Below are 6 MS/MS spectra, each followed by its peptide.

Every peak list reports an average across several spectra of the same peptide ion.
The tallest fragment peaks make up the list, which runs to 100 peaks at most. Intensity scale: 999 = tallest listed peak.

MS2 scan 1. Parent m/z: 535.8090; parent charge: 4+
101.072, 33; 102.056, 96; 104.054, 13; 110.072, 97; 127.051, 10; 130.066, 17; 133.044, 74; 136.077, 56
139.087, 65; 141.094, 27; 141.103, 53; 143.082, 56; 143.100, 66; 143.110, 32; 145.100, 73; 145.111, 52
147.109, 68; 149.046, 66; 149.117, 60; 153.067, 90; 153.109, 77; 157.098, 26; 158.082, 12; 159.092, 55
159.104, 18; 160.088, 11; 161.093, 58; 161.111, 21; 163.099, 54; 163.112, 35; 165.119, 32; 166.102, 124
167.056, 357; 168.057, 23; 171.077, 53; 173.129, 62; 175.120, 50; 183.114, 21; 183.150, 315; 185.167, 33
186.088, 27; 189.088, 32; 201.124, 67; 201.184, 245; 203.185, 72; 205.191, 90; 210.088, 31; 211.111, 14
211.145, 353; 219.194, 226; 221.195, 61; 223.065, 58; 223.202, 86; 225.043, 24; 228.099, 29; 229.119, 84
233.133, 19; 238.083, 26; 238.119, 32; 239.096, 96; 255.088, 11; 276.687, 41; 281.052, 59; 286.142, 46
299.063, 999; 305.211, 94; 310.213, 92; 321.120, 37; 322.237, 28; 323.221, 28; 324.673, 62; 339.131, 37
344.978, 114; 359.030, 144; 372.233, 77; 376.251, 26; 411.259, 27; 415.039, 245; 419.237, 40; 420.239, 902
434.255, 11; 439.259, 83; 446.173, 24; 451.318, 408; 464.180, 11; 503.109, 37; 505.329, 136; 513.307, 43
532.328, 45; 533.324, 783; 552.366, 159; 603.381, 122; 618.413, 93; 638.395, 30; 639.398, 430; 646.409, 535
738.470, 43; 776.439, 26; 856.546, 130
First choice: (itraq8)-DLLPLVEGC(cam)TVSTK(itraq8) - 99%
Molecular formula: C80[13C]14H162N22[15N]2O29S
Calculated monoisotopic mass: 2139.2071 Da
Bond coverage: 8 of 13
Marked peaks: y(1) = 451.318, y(2) = 552.366, y(2) 2+ = 276.687, y(3) = 639.398, y(4) = 738.470, b(1) = 420.239, b(2) = 533.324, b(3) = 646.409, b(5) = 856.546, y(5)-H2O 2+ = 411.259, a(2) = 505.329, a(3) = 618.413, internal VEG = 286.142, internal PLV = 310.213, internal PLVE = 439.259, internal VEGC(cam) = 446.173, Imm-E = 102.056, Imm-C(cam) = 133.044, whole tag = 305.211

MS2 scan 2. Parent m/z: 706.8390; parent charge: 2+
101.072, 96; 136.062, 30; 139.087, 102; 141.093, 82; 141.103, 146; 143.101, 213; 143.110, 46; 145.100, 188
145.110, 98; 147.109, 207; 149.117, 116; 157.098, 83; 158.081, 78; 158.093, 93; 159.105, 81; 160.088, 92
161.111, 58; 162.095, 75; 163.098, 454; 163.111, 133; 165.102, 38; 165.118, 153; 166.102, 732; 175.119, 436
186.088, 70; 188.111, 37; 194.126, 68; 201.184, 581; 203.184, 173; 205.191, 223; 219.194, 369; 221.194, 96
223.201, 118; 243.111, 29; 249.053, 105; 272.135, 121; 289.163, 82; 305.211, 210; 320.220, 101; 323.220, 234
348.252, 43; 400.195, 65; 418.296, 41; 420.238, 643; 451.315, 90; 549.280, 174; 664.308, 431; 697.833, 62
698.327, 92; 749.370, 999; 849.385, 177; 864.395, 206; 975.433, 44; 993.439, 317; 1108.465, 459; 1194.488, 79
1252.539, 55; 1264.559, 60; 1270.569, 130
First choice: (itraq8)-DEN(deam)GQFQNR - 99%
Molecular formula: C51[13C]7H89N18[15N]O22
Calculated monoisotopic mass: 1411.6635 Da
Bond coverage: 6 of 8
Marked peaks: y(1) = 175.119, y(2) = 289.163, y(6) = 749.370, y(7) = 864.395, y(8) = 993.439, b(1) = 420.238, b(2) = 549.280, b(3) = 664.308, b(5) = 849.385, y(1)-NH3 = 158.093, y(2)-NH3 = 272.135, y(3)-NH3 = 400.195, y(8)-H2O = 975.433, precursor-H2O 2+ = 697.833, precursor-NH3 2+ = 698.327, Imm-Q = 101.072, whole tag = 305.211

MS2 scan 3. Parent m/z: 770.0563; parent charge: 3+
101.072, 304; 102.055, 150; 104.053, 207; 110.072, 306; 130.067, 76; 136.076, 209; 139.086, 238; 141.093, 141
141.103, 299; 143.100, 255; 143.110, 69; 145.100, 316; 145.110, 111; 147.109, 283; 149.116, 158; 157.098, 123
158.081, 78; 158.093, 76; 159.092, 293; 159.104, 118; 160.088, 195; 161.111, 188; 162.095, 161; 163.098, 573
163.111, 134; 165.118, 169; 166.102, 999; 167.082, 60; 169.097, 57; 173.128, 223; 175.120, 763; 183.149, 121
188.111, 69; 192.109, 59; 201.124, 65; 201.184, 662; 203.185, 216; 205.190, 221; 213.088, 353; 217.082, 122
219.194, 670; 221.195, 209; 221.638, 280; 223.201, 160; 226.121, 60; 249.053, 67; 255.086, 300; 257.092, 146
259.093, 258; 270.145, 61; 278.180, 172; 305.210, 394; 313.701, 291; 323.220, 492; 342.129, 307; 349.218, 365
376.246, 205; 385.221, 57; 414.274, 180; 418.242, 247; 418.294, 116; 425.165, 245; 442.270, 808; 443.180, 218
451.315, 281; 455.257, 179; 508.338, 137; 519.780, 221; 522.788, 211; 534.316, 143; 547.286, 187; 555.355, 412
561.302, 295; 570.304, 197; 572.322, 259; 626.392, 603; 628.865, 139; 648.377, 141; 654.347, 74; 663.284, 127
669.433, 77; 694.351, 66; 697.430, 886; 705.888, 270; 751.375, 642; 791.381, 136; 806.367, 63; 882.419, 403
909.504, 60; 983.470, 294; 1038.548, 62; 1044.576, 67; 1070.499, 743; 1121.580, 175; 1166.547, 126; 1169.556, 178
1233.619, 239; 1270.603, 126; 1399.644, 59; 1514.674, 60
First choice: (itraq8)-HIAAPN(deam)ETVSTMGFEAATR - 99%
Molecular formula: C92[13C]7H158N27[15N]O33S
Calculated monoisotopic mass: 2307.1472 Da
Bond coverage: 16 of 18
Marked peaks: y(1) = 175.120, y(4) = 418.242, y(5) = 547.286, y(6) = 694.351, y(7) = 751.375, y(8) = 882.419, y(9) = 983.470, y(10) = 1070.499, y(11) = 1169.556, y(12) = 1270.603, y(13) = 1399.644, y(14) = 1514.674, y(15) 2+ = 806.367, b(1) = 442.270, b(1) 2+ = 221.638, b(2) = 555.355, b(2) 2+ = 278.180, b(3) = 626.392, b(3) 2+ = 313.701, b(4) = 697.430, b(4) 2+ = 349.218, b(6) = 909.504, b(6) 2+ = 455.257, b(7) = 1038.548, b(7) 2+ = 519.780, b(8) 2+ = 570.304, y(1)-NH3 = 158.093, b(8)-H2O = 1121.580, b(8)-H2O 2+ = 561.302, b(10)-H2O 2+ = 654.347, a(1) = 414.274, a(4) = 669.433, internal AP-CO = 141.103, internal AP = 169.097, internal TV-CO = 173.128, internal TV = 201.124, internal PN(deam) = 213.088, internal PN(deam)E = 342.129, internal PN(deam)ET = 443.180, Imm-E = 102.055, Imm-M = 104.053, Imm-H = 110.072, whole tag = 305.210

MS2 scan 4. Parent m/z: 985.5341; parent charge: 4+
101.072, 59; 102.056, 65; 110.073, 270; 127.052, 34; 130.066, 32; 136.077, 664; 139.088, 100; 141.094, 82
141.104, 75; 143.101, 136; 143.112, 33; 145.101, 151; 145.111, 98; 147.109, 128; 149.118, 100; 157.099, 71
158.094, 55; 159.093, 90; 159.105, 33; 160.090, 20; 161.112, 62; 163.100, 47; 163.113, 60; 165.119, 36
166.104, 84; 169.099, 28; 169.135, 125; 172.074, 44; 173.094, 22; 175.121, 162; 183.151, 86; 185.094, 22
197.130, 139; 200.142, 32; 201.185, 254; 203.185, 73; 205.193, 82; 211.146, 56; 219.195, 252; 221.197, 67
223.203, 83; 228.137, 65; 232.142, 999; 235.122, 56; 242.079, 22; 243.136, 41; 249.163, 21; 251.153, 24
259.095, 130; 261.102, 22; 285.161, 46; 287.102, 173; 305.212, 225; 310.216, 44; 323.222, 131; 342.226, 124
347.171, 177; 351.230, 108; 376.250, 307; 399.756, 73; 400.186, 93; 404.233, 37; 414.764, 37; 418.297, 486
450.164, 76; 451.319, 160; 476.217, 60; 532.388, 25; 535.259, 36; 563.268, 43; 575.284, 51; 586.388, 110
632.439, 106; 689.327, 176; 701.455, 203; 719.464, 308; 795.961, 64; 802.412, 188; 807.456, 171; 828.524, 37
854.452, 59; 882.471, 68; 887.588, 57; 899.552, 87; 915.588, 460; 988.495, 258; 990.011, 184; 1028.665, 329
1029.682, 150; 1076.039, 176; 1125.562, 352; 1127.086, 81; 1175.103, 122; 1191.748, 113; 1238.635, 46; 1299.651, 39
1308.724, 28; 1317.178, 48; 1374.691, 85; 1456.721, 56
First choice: (itraq8)-APILEALN(deam)DLGYEK(itraq8)PSPIQAEC(cam)IPHLLN(deam)GR - 90%
Molecular formula: C162[13C]14H284N44[15N]2O53S
Calculated monoisotopic mass: 3938.1073 Da
Bond coverage: 8 of 29
Marked peaks: y(1) = 175.121, y(2) = 232.142, y(3) = 347.171, y(7) = 807.456, y(7) 2+ = 404.233, b(1) = 376.250, b(3) = 586.388, b(5) = 828.524, b(6) = 899.552, y(1)-NH3 = 158.094, Imm-Q = 101.072, Imm-E = 102.056, Imm-H = 110.073, Imm-Y = 136.077, whole tag = 305.212

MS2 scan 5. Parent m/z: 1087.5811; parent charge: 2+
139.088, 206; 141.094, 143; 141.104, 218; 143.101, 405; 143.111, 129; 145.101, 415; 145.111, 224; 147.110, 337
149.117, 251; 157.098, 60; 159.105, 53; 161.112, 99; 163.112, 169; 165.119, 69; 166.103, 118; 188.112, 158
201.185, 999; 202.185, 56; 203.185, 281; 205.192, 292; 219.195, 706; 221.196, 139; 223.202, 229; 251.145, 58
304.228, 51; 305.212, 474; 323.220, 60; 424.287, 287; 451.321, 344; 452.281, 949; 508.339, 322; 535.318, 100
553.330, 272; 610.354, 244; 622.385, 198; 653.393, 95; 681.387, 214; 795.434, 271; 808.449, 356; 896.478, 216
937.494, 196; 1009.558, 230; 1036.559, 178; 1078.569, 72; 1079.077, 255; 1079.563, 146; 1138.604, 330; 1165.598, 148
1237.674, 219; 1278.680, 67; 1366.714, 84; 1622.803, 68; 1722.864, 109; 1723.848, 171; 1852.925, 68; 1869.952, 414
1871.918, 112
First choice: (itraq8)-FTGANTLEVEGENGK(itraq8) - 99%
Molecular formula: C80[13C]14H152N24[15N]2O32
Calculated monoisotopic mass: 2173.1476 Da
Bond coverage: 13 of 14
Marked peaks: y(1) = 451.321, y(2) = 508.339, y(3) = 622.385, y(5) = 808.449, y(6) = 937.494, y(7) = 1036.559, y(8) = 1165.598, y(9) = 1278.680, y(14) = 1722.864, b(1) = 452.281, b(2) = 553.330, b(3) = 610.354, b(4) = 681.387, b(5) = 795.434, b(6) = 896.478, b(7) = 1009.558, b(8) = 1138.604, b(9) = 1237.674, b(10) = 1366.714, b(14) = 1723.848, b(2)-H2O = 535.318, a(1) = 424.287, a(4) = 653.393, precursor-H2O 2+ = 1078.569, precursor-NH3 2+ = 1079.077, whole tag = 305.212, precursor-NH3 2+ M+1 = 1079.563

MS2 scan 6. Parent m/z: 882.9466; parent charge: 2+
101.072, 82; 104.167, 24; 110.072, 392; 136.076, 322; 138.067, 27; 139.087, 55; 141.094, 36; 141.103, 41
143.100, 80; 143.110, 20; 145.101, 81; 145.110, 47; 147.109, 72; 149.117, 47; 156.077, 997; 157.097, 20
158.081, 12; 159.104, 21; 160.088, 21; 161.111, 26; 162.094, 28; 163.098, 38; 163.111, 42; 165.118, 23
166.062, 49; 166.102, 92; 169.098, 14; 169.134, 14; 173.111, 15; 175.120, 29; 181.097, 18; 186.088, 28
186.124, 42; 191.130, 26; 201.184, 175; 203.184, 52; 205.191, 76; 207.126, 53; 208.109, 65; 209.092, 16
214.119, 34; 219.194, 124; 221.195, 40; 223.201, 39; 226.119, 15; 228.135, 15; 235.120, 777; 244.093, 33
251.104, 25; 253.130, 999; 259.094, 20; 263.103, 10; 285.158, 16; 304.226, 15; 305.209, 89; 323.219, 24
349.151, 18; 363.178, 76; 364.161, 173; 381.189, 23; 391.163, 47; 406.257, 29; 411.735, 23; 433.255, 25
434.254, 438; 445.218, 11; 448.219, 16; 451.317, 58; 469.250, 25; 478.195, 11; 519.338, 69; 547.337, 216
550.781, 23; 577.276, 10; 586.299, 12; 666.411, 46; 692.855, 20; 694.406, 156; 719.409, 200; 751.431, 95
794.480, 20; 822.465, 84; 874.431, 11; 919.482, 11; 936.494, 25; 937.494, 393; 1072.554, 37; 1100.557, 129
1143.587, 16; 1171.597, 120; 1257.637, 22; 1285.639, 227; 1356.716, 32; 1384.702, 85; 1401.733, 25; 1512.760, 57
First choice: (itraq8)-ELFGADYANVQPH - 99%
Molecular formula: C73[13C]7H117N20[15N]O24
Calculated monoisotopic mass: 1763.8786 Da
Bond coverage: 12 of 12
Marked peaks: y(1) = 156.077, y(2) = 253.130, y(3) = 381.189, b(1) = 434.254, b(2) = 547.337, b(3) = 694.406, b(4) = 751.431, b(5) = 822.465, b(6) = 937.494, b(7) = 1100.557, b(8) = 1171.597, b(9) = 1285.639, b(10) = 1384.702, b(11) = 1512.760, y(1)-H2O = 138.067, y(2)-H2O = 235.120, y(3)-H2O = 363.178, y(3)-NH3 = 364.161, y(5)-NH3 = 577.276, b(6)-H2O = 919.482, a(1) = 406.257, a(2) = 519.338, a(3) = 666.411, a(5) = 794.480, a(7) = 1072.554, a(8) = 1143.587, a(9) = 1257.637, a(10) = 1356.716, precursor-NH3 2+ = 874.431, internal AN = 186.088, internal NV-CO = 186.124, internal NV = 214.119, internal QP = 226.119, internal VQ = 228.135, internal GAD = 244.093, internal ANV = 285.158, internal YAN = 349.151, internal FGAD = 391.163, internal YANV = 448.219, Imm-Q = 101.072, Imm-H = 110.072, Imm-Y = 136.076, whole tag = 305.209

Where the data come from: The biological material was derived from Escherichia coli. Fragmentation: HCD.